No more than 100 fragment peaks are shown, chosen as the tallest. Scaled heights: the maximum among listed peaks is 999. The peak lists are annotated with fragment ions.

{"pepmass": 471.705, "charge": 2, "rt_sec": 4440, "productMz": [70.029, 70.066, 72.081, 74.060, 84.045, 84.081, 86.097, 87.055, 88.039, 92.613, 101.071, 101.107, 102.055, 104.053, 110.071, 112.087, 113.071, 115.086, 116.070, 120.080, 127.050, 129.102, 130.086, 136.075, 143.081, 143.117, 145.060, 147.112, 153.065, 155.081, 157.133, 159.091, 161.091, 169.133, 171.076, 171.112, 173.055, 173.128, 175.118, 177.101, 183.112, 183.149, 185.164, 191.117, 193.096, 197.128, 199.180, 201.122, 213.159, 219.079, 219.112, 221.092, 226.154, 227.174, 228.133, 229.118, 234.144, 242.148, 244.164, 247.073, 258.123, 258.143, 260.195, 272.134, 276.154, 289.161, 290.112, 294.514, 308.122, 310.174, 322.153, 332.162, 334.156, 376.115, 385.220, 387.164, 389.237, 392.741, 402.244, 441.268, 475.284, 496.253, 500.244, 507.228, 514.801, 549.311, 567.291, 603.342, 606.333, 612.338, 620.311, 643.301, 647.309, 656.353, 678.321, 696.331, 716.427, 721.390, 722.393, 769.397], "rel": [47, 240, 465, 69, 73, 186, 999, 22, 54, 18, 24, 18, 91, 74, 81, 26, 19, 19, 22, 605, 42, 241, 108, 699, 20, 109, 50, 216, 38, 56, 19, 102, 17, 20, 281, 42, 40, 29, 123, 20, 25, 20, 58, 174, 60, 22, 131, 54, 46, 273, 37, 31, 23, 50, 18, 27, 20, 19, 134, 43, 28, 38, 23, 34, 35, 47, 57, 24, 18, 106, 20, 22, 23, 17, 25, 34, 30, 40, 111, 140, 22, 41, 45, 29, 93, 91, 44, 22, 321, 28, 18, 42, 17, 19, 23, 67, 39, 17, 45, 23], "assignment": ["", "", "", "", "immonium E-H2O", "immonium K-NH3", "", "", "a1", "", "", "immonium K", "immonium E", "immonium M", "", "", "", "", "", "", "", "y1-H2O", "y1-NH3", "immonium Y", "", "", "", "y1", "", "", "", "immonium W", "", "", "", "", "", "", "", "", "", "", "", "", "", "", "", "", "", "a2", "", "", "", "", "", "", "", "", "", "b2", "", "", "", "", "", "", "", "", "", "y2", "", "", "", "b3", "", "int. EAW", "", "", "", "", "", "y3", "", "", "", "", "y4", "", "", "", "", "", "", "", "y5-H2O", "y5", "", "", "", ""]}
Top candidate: DMEAWYK
P(correct): 0.99
Molecular formula: C43H59N9O13S
Monoisotopic mass: 941.3953 Da
Intensity explained: 29%
Backbone bonds with an ion: 5 of 6
Protein match: Keratin 97 (LOC115578798, A0A671TRP5)
Location: 254-260
Species: Sparus aurata
Precursor neutral mass: 941.395 Da

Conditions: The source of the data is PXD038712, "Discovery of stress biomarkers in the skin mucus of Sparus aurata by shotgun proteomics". The specimen is from Sparus aurata. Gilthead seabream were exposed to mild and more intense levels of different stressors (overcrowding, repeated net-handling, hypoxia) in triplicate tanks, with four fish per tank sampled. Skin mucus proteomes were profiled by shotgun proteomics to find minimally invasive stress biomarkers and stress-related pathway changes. The proteins underwent trypsin digestion. The spectra were recorded on Q Exactive.